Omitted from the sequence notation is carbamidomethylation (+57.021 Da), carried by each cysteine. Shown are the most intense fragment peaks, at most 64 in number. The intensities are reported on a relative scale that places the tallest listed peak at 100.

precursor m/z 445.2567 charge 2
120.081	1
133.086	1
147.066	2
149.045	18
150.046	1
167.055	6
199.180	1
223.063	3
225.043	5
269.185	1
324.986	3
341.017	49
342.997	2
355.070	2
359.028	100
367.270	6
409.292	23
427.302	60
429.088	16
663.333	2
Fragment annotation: 199.180 a2; 663.333 y5
Leading candidate: ILAHLWH
P(correct): 35%
Measured neutral mass: 888.499 Da

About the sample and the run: Sampled organism(s): Homo sapiens. Sample conditions: material: cell lysate immunoprecipitate; genotype: USP20-Flag overexpression; treatment: anti-Flag (USP20-Flag) pull-down. Protease used: trypsin. What were the spectra measured on? Orbitrap Exploris 480. Where isotope peaks gave a fragment's charge, it was converted to its singly charged m/z.